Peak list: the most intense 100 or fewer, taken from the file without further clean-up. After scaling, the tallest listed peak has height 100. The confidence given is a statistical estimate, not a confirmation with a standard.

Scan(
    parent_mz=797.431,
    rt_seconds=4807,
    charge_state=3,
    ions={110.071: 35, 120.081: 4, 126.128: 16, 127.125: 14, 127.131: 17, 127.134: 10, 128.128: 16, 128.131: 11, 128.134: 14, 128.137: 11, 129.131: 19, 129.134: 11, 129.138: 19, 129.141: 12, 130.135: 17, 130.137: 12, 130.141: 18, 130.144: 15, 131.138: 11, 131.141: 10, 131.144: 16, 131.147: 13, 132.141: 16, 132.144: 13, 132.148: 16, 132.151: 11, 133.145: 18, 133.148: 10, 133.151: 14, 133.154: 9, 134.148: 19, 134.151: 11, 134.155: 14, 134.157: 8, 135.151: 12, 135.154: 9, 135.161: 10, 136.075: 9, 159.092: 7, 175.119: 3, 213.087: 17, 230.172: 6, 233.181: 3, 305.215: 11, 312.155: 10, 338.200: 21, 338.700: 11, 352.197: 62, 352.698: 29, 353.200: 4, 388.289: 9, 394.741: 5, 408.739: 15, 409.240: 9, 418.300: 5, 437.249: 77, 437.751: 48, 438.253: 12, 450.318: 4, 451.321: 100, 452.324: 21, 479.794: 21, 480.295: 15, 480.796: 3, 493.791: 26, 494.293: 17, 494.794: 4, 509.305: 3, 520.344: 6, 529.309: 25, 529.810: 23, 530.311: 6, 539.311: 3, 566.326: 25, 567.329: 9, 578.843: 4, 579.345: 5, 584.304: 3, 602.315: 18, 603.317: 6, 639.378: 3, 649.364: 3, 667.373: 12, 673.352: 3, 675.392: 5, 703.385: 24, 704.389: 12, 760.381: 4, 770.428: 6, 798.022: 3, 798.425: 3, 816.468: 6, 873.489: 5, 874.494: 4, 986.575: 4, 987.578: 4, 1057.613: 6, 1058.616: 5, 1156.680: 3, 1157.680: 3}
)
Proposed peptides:
#1 (+304.21)-GFGHIGIAVPDVYSAC(+47.98)K(+304.21) (90%)
Formula: C95[13C]14H170N22[15N]4O31S | Intensity explained: 89% | Protein's organism: Homo sapiens | Residues the ladder does not order: G1-F2, P10-Y13
Matched peaks: 110.071 [immonium H] | 120.081 [immonium F] | 126.128 [tag reporter] | 127.125 [tag reporter] | 127.131 [tag reporter] | 127.134 [tag reporter] | 128.128 [tag reporter] | 128.131 [tag reporter] | 128.134 [tag reporter] | 128.137 [tag reporter] | 129.131 [tag reporter] | 129.134 [tag reporter] | 129.138 [tag reporter] | 129.141 [tag reporter] | 130.135 [tag reporter] | 130.137 [tag reporter] | 130.141 [tag reporter] | 130.144 [tag reporter] | 131.138 [tag reporter] | 131.141 [tag reporter] | 131.144 [tag reporter] | 131.147 [tag reporter] | 132.141 [tag reporter] | 132.144 [tag reporter] | 132.148 [tag reporter] | 132.151 [tag reporter] | 133.145 [tag reporter] | 133.148 [tag reporter] | 133.151 [tag reporter] | 133.154 [tag reporter] | 134.148 [tag reporter] | 134.151 [tag reporter] | 134.155 [tag reporter] | 134.157 [tag reporter] | 135.151 [tag reporter] | 135.154 [tag reporter] | 135.161 [tag reporter] | 136.075 [immonium Y] | 213.087 [internal PD] | 305.215 [tag ion] | 312.155 [internal VPD] | 352.197 [b4^2+] | 352.698 [b4^2+ iso1] | 353.200 [b4^2+ iso2] | 408.739 [b5^2+] | 409.240 [b5^2+ iso1] | 437.249 [b6^2+] | 437.751 [b6^2+ iso1] | 438.253 [b6^2+ iso2] | 451.321 [y1] | 452.324 [y1 iso1] | 493.791 [b7^2+] | 494.293 [b7^2+ iso1] | 494.794 [b7^2+ iso2] | 509.305 [b2] | 529.309 [b8^2+] | 529.810 [b8^2+ iso1] | 530.311 [b8^2+ iso2] | 566.326 [b3] | 567.329 [b3 iso1] | 578.843 [b9^2+] | 579.345 [b9^2+ iso1] | 584.304 [y2-H2O] | 602.315 [y2] | 603.317 [y2 iso1] | 673.352 [y3] | 675.392 [a4] | 703.385 [b4] | 704.389 [b4 iso1] | 760.381 [y4] | 816.468 [b5] | 873.489 [b6] | 874.494 [b6 iso1] | 986.575 [b7] | 987.578 [b7 iso1] | 1057.613 [b8] | 1058.616 [b8 iso1] | 1156.680 [b9] | 1157.680 [b9 iso1]

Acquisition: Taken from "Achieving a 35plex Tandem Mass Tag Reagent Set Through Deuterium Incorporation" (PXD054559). Material from Homo sapiens was analysed. Sample details: material: cells. Digestion of the proteins employed trypsin. Precursors were fragmented using HCD.